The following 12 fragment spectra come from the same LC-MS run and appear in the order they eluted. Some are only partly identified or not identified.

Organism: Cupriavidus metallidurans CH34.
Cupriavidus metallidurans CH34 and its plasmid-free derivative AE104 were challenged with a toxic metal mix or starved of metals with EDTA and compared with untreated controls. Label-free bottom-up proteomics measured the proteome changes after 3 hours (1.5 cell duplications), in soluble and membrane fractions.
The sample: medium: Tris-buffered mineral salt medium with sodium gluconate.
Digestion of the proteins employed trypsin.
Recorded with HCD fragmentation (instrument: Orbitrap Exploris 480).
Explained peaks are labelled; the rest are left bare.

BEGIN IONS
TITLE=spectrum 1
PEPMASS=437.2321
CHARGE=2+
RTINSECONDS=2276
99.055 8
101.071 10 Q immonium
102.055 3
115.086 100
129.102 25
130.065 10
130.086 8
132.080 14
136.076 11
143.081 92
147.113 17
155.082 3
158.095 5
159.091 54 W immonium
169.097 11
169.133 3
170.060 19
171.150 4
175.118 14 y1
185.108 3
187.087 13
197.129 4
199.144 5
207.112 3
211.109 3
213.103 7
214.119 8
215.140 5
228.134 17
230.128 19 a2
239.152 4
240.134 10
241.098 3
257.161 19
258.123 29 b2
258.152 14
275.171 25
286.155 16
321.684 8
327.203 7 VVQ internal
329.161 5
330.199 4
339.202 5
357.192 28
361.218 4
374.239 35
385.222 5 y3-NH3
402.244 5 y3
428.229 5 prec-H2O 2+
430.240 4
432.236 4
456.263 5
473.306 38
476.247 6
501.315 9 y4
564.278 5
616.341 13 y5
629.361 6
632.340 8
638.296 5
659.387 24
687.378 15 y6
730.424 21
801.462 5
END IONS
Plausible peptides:
  WADVVQR (high, 90%)
Bonds covered: 5 of 6; Protein's organism: Cupriavidus metallidurans

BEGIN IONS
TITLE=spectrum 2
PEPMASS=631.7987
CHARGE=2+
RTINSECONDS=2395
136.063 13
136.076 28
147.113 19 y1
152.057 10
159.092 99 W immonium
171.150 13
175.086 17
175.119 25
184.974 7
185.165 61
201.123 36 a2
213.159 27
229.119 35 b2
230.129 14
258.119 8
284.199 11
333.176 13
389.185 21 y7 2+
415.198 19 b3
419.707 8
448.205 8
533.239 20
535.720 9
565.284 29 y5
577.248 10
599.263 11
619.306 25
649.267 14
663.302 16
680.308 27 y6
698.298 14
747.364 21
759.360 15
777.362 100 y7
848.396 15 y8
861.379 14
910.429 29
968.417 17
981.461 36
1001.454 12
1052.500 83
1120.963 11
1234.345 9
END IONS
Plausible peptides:
  VEWAPN[Deamidated]TETSK (very high, 99%)
Bonds covered: 6 of 10; Protein's organism: Cupriavidus metallidurans

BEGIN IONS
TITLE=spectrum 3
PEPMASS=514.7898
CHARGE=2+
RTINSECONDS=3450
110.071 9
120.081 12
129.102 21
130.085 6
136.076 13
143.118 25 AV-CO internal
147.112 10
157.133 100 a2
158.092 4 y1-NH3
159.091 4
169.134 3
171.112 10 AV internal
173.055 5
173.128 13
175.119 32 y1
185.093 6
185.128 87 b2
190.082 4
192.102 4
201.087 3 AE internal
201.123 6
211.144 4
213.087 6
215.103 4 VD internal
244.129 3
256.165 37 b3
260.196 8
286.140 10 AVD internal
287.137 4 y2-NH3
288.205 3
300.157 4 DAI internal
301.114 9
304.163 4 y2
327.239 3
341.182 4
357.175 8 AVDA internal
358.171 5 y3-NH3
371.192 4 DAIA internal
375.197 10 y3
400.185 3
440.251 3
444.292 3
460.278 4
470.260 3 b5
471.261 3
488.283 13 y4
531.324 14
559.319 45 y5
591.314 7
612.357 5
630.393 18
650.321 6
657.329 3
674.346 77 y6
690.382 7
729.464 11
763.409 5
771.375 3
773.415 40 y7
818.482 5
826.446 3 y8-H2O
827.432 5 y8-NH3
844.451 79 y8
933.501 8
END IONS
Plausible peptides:
  ALAVDAIAER (very high, 99%)
Bonds covered: 8 of 9; Protein's organism: Cupriavidus metallidurans

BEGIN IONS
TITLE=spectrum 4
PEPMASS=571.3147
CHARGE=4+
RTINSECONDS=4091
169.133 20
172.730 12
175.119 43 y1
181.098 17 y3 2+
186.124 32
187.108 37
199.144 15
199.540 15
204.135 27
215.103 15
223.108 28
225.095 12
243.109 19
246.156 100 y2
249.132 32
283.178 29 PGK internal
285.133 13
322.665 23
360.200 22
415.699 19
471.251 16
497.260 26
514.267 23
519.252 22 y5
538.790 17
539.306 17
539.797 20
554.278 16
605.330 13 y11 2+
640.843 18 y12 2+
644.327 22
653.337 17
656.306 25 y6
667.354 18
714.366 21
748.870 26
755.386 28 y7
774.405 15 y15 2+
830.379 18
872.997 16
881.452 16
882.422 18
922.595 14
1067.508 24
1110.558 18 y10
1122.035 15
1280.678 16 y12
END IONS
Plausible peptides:
  AANPGKPVGPIAVNQIVHASN[Deamidated]AR (high, 85%)
Bonds covered: 10 of 22; Protein's organism: Cupriavidus metallidurans

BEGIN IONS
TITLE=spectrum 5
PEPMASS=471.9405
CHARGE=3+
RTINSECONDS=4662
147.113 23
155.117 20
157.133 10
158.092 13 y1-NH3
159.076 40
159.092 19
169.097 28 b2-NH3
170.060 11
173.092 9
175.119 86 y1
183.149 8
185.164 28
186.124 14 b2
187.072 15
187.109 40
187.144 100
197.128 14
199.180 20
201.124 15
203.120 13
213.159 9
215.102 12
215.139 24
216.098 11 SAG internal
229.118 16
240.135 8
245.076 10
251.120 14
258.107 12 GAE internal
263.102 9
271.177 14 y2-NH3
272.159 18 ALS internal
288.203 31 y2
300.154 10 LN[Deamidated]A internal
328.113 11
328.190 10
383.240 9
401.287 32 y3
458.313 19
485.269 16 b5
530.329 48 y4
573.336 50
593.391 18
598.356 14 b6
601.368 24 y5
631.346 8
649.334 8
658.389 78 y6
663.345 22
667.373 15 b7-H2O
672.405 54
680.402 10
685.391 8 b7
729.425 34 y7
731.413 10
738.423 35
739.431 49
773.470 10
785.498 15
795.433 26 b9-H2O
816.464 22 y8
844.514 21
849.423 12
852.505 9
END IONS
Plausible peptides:
  GKLN[Deamidated]ALSAGAEIIR (high, 95%)
Bonds covered: 10 of 13; Protein's organism: Cupriavidus metallidurans

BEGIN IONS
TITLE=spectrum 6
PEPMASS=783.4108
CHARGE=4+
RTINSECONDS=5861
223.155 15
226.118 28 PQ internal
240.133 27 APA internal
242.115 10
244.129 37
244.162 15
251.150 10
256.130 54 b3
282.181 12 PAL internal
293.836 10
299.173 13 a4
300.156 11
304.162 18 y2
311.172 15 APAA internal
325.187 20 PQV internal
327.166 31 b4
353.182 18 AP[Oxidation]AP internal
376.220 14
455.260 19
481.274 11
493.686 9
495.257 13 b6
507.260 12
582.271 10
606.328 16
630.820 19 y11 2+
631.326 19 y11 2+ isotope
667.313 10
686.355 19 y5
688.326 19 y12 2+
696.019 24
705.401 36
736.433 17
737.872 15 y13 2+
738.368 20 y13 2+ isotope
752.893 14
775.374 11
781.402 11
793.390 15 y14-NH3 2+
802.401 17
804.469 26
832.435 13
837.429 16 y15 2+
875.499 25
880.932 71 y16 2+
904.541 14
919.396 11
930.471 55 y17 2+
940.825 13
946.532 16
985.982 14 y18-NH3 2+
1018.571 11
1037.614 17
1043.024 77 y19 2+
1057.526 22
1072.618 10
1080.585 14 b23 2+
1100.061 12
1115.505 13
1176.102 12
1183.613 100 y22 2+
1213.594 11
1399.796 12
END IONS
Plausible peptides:
  AAP[Oxidation]APAAAKPALPQVSAQVDFAALGDRPEER (very low, 20%)
  AAPAP[Oxidation]AAAKPALPQVSAQVDFAALGDRPEER (very low, 15%)
These differ only in where the modification sits.

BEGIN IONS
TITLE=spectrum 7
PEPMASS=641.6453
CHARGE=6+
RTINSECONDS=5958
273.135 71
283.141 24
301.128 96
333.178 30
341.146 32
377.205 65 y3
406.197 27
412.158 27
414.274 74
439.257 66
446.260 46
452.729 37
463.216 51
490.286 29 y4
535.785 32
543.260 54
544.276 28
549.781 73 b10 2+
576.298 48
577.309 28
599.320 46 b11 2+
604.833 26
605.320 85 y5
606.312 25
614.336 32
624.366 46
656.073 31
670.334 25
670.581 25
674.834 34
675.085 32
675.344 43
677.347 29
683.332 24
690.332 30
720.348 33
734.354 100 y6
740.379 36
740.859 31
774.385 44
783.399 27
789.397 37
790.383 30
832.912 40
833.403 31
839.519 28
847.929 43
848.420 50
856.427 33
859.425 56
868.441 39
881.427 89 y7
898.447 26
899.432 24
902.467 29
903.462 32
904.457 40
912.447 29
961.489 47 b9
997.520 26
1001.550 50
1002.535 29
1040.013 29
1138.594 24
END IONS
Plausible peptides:
  TVGDKLEAFHVVGVKPGFNNHEEN[Deamidated]GQSAFEDITEK selected as M+1 (very low, 35%)
  TVGDKLEAFHVVGVKPGFN[Deamidated]NHEENGQSAFEDITEK selected as M+1 (very low, 10%)
  TVGDKLEAFHVVGVKPGFNN[Deamidated]HEENGQSAFEDITEK selected as M+1 (very low, 10%)

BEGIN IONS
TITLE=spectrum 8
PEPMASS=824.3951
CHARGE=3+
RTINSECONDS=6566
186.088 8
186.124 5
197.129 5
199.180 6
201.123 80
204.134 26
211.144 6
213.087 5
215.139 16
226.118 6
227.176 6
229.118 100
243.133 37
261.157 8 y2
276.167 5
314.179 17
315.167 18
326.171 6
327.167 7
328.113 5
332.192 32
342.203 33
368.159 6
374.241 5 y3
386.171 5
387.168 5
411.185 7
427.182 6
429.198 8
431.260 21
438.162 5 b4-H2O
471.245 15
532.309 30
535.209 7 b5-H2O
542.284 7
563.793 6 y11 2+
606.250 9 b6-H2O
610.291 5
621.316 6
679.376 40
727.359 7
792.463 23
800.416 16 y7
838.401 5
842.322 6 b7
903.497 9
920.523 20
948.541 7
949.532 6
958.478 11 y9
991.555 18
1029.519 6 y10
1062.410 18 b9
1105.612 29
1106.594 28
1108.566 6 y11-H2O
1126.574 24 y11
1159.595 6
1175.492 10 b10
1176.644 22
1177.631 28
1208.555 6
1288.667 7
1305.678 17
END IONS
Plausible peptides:
  EPNDPAW[Dioxidation]YGLVAPAGTPDDVINK (low, 40%)

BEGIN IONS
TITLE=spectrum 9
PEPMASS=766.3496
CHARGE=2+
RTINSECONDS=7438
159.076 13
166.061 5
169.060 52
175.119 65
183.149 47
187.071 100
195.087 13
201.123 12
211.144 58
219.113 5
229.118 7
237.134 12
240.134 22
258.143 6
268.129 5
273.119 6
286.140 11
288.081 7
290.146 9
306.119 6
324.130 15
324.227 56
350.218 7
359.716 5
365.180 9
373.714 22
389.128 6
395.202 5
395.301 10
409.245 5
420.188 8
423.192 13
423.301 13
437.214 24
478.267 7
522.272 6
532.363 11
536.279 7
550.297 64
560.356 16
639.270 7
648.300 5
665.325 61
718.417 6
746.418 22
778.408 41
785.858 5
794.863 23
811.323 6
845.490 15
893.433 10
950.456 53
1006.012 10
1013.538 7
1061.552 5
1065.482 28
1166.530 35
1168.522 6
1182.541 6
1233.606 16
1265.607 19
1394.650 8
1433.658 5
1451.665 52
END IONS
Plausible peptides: no reliable match

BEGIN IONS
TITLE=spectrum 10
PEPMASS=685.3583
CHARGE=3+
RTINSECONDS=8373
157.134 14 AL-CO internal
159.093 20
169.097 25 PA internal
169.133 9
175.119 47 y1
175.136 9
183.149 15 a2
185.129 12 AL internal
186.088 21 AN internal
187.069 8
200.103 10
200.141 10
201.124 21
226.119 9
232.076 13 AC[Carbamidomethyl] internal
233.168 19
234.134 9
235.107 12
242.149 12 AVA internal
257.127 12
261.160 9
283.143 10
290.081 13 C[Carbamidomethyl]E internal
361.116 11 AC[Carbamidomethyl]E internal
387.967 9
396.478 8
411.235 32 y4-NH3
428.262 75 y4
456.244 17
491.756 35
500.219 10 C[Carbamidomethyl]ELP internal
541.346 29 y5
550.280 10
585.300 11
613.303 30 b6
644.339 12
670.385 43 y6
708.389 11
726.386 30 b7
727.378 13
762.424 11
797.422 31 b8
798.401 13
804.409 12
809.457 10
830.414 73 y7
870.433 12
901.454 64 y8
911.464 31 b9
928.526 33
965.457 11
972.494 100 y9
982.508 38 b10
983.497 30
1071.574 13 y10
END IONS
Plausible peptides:
  LPAMEALANAVAAC[Carbamidomethyl]ELPGVR selected as M+1 (very high, 98%)
Bonds covered: 12 of 19; Protein's organism: Cupriavidus metallidurans

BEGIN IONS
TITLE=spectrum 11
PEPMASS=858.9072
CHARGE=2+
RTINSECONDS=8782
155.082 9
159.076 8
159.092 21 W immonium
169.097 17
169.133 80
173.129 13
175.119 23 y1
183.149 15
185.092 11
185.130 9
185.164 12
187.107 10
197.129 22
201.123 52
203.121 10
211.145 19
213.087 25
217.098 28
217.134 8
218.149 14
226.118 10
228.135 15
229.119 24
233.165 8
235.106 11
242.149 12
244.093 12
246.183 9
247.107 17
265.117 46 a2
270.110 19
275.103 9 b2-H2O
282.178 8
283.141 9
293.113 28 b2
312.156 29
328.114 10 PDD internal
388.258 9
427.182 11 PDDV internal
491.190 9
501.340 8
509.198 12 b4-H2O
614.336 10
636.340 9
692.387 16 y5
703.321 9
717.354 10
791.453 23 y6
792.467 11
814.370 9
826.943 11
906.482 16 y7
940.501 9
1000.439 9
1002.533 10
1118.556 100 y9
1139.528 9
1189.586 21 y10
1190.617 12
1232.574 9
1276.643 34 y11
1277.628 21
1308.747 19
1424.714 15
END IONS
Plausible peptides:
  EYFSAPDDVWAIFR selected as M+1 (very high, 99%)
Bonds covered: 8 of 13; Protein's organism: Cupriavidus metallidurans

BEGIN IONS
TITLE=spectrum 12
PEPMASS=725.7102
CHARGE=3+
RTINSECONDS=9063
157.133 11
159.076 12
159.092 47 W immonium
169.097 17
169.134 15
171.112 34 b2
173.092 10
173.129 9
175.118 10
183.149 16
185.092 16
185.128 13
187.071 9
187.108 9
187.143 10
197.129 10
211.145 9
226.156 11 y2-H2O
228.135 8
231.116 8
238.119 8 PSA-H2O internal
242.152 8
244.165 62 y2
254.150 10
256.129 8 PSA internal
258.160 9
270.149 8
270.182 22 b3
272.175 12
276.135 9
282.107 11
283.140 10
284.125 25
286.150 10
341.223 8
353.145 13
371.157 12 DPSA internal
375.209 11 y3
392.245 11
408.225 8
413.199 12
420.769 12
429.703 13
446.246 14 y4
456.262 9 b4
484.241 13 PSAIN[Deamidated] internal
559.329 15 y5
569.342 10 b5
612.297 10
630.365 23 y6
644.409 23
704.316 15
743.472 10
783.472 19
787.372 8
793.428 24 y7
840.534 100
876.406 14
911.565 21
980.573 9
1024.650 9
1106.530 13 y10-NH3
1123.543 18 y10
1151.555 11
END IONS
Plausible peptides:
  GLVWLDPSAIN[Deamidated]NTYALAMPK (low, 50%)
  GLVWLDPSAINN[Deamidated]TYALAMPK (low, 40%)
Protein's organism: Cupriavidus metallidurans